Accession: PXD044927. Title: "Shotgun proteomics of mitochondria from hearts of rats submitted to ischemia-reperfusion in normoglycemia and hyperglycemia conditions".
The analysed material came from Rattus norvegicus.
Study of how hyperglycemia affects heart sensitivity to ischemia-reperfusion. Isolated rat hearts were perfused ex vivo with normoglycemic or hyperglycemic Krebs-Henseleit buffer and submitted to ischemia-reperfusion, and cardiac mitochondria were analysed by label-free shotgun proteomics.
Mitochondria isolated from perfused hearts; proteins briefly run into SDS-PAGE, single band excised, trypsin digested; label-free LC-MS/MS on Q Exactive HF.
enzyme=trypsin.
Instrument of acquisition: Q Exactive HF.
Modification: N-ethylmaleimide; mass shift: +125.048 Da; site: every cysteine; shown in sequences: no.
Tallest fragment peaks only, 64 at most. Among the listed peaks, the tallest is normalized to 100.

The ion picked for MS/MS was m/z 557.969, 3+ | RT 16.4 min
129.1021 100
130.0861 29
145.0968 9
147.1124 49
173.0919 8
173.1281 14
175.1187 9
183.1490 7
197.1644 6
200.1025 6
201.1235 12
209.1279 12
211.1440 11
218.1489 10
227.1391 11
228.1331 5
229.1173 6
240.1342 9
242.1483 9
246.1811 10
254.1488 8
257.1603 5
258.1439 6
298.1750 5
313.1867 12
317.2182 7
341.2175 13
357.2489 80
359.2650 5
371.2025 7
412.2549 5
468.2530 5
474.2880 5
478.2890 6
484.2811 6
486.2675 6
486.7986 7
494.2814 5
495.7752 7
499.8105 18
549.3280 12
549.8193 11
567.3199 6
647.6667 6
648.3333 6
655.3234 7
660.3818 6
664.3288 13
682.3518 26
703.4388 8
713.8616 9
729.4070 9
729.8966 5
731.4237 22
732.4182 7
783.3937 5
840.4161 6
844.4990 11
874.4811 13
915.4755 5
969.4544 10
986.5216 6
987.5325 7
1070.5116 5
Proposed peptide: VDRPVDTGETKEVVK
Confidence: 0.99
Modifications: none
Elemental formula: C71H122N20O26
Explained intensity: 43%
Order not fixed by the main ion series: V1-D2
Peaks accounted for:
  129.10 y1-H2O
  147.11 y1
  130.09 y1-NH3
  682.35 b6
  173.13 y3^2
  664.33 b12^2
  246.18 y2
  969.45 b9
  713.86 b13^2
  729.41 y13^2
  703.44 y6
  371.20 b3
  655.32 b12-H2O^2
  495.78 y9^2
  840.42 b8
  567.32 b5
  468.25 b4
  1070.51 b10
  783.39 b7
  474.29 y4